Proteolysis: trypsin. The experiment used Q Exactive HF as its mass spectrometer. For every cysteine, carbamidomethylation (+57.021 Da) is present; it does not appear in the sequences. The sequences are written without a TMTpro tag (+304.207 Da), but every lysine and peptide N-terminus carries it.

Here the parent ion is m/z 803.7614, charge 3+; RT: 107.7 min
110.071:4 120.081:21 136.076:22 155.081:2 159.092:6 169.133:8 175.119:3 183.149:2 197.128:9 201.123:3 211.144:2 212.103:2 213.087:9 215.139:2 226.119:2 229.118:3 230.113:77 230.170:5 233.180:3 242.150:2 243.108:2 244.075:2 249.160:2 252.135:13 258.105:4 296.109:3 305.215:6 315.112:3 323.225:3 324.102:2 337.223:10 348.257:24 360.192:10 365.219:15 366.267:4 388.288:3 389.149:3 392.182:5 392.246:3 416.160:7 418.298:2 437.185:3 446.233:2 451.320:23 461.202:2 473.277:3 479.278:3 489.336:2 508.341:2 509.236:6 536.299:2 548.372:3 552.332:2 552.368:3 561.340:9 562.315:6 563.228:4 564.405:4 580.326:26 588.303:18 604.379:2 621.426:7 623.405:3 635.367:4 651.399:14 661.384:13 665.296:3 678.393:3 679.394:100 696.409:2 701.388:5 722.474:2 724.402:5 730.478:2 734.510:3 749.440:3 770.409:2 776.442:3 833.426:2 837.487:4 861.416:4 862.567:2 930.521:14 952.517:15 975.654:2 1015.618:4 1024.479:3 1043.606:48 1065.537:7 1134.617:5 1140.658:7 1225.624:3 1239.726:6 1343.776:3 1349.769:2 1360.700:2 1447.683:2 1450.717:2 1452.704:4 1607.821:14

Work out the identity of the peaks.
imm(Y) = 136.076; PG internal = 155.081; VP-CO internal = 169.133; LP-CO internal = 183.149; VP internal = 197.128; TV internal = 201.123; LP internal = 211.144; y2-H2O = 212.103; y2-NH3 = 213.087; LD internal = 229.118; y2 = 230.113; PPG internal = 252.135; CY-CO internal = 296.109; whole tag = 305.215; CY internal = 324.102; PVY internal = 360.192; PPGL internal = 365.219; DLC internal = 389.149; YLD internal = 392.182; b1 = 392.246; LCY internal = 437.185; LPVY internal = 473.277; b2 = 479.278; a3 = 552.332; PPGLPV internal = 561.340; b3-H2O = 562.315; b3 = 580.326; PVYLD internal = 588.303; a4 = 651.399; b4-H2O = 661.384; b4 = 679.394; PVYLDL internal = 701.388; b5 = 776.442; b7 = 930.521; b8 = 1043.606; b9 = 1140.658; b10 = 1239.726

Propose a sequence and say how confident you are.
SSTVPPGLPVYLDLCYIPN - 99%

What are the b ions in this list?
b1, b2, b3, b4, b5, b7, b8, b9 and b10.

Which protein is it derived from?
Microtubule-associated protein 1B (Map1b, P15205), residues 2340 to 2358.

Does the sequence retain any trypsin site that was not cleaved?
No missed sites.

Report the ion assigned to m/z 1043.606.
m/z: 1043.606 | Ion: b8 | Description: the first 8 residues (SSTVPPGL), charge 1+